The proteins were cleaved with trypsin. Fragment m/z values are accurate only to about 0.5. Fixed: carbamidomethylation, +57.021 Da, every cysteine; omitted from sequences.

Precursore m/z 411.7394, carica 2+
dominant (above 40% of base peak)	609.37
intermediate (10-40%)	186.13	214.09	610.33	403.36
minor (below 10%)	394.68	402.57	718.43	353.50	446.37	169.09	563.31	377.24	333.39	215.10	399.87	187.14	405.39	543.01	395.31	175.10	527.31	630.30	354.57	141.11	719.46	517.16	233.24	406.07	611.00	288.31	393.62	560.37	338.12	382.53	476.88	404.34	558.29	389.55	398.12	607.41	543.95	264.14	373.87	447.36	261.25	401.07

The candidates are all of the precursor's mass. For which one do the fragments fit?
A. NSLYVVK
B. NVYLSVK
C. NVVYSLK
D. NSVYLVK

Choice B, NVYLSVK. Matching the b and y ions to the spectrum gives 1 for A, 6 for B, 4 for C and 2 for D.

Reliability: high, 90%
Fragment assignments: 609.37 is y(5), 186.13 is a(2), 214.09 is b(2), 610.33 is y(5)+i, 446.37 is y(4), 377.24 is b(3), 333.39 is y(3), 447.36 is y(4)+i